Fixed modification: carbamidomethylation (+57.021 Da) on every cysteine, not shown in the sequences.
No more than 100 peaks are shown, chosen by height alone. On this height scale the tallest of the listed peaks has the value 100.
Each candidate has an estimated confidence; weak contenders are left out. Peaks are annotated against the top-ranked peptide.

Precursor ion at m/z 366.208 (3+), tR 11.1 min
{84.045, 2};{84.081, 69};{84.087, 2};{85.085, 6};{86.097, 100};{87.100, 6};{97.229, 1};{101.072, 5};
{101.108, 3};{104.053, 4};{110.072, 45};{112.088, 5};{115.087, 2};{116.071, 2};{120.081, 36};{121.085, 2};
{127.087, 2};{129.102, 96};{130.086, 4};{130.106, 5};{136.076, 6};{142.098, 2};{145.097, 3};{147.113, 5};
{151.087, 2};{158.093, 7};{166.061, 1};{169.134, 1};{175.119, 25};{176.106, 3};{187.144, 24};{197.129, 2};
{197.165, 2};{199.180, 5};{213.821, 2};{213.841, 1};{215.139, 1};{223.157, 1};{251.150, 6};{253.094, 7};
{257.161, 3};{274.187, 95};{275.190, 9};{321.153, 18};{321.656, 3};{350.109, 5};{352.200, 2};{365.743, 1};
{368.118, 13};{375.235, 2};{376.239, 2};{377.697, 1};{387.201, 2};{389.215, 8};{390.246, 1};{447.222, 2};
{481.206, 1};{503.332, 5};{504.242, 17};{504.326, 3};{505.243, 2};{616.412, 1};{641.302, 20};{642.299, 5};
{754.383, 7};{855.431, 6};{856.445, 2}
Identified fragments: 84.081 is K-NH3 immonium | 85.085 is K-NH3 immonium M+1 | 86.097 is L/I immonium | 87.100 is L/I immonium M+1 | 101.108 is K immonium | 110.072 is H immonium | 112.088 is R-NH3 immonium | 158.093 is y1-NH3 | 175.119 is y1 | 187.144 is int. TL-CO | 197.129 is int. TL-H2O | 215.139 is int. TL | 223.157 is int. LH-CO | 251.150 is int. LH | 253.094 is int. HD | 257.161 is y2-NH3 | 274.187 is y2 | 275.190 is y2 M+1 | 321.153 is y5 2+ | 321.656 is y5 2+ M+1 | 352.200 is int. TLH | 368.118 is int. HDD | 377.697 is y6 2+ | 389.215 is y3 | 481.206 is int. LHDD | 504.242 is y4 | 505.243 is y4 M+1 | 641.302 is y5 | 642.299 is y5 M+1 | 754.383 is y6 | 855.431 is y7
Likeliest peptide: LKTLHDDVR
Certainty: firm, 98%
Modified residues: none | Calculated monoisotopic mass: 1095.6037 Da | Explained intensity: 70% | Source protein: Uncharacterized protein (SAMN04488557_0741, A0A1I7MY55) | Position in protein: 9-17 | Observed mass: 1095.602 Da

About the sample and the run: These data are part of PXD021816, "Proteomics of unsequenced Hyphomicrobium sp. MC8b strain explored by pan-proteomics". The specimen is from Hyphomicrobium sp. MC8b. Sample conditions: strain: MC8b; material: cells; medium: mineral minimal medium; time: exponential phase; genome: PRJEB40967. For digestion, trypsin was used. Acquired on Q Exactive HF.